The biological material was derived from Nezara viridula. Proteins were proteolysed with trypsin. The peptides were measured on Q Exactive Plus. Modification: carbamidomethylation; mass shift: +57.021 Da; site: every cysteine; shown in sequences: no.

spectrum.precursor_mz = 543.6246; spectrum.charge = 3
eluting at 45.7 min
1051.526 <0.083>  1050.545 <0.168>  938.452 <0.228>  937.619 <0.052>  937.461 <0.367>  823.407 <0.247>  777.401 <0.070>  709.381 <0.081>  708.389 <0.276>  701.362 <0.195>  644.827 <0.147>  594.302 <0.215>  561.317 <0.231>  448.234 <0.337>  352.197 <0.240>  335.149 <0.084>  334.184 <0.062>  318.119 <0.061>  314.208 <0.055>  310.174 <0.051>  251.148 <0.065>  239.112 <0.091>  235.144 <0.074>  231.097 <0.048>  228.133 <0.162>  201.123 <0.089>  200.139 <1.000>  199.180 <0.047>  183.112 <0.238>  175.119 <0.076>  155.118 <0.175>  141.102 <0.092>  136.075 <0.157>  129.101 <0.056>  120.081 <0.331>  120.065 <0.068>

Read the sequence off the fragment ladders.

Neutral mass 1627.852 Da (precursor m/z 543.6246, 3+).

From the C-terminus, the y series, with water plus one proton (19.018) as its origin:
y1 175.119: +156.101 = R
y2 335.149: +160.030 = C(+57.02)
y3 448.234: +113.085 = L/I
y4 561.317: +113.083 = L/I
y5 708.389: +147.072 = F
y6 823.407: +115.018 = perhaps D
y7 937.461: +114.054 = N
y8 1050.545: +113.084 = L/I
Remaining mass between the last y ion and MH+: 578.31 = an open gap

From these steps alone: {578.31}LN{115.018}FLLCR. L stands for leucine or isoleucine, which have the same mass.

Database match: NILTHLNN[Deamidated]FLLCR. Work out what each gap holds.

578.31: NILTH, 578.318 by calculation
115.018: N[Deamidated], 115.027 by calculation
The peptide's calculated mass is 1627.850 Da.

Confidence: probable
Close rivals: NILTHLN[Deamidated]NFLLCR - outside chance
Interpreted peaks (first sequence): 120.081 immonium F, 175.119 y1, 200.139 a2, 228.133 b2, 239.112 internal TH, 251.148 internal HL, 318.119 y2-NH3, 335.149 y2, 352.197 internal LTH, 448.234 y3, 561.317 y4, 594.302 y9++, 644.827 y10++, 701.362 y11++, 708.389 y5, 823.407 y6, 937.461 y7, 1050.545 y8, 1051.526 b9-NH3